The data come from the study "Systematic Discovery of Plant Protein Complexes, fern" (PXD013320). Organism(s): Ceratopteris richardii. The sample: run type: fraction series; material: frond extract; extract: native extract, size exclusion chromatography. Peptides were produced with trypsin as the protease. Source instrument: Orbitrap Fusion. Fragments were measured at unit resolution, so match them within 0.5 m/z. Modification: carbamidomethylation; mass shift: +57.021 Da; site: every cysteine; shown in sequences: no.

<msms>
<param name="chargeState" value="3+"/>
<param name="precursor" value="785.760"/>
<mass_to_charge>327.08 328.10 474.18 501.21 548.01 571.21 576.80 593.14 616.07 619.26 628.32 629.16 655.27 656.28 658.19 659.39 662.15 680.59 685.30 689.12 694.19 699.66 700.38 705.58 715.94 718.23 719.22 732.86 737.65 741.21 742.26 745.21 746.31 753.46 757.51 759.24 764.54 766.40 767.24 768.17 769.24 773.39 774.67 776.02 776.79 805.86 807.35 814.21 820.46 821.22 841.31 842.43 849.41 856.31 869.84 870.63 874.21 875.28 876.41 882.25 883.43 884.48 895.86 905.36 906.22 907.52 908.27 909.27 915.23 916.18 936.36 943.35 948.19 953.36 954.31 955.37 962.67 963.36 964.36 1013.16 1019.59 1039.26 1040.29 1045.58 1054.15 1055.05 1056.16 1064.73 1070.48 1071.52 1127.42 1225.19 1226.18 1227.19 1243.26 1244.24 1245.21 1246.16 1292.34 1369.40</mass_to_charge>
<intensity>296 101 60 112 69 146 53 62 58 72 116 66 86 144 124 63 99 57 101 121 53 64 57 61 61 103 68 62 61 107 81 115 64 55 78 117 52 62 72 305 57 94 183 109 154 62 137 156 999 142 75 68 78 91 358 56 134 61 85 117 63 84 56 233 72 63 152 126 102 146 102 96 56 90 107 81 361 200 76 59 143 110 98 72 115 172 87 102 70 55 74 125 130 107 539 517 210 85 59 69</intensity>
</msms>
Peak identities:
  571.21 y5
  656.28 b6 or b12(2+)
  874.21 y8
  658.19 y6
  745.21 y7
  954.31 b9
  741.21 b14(2+)
  936.36 b9-18
  856.31 y8-18
  955.37 b9+i
  849.41 b16(2+)
  841.31 b8
  746.31 y7+i
  907.52 y17(2+)
  659.39 y6+i
  805.86 b15(2+)
  875.28 y8+i
  474.18 y4
Rank 1: ITDLVNNAIIDEGLESSPILTK (0.90)
Formula: C103H175N25O37
Matched intensity: 14%
Backbone bonds with an ion: 8 of 21
Observed mass: 2354.258 Da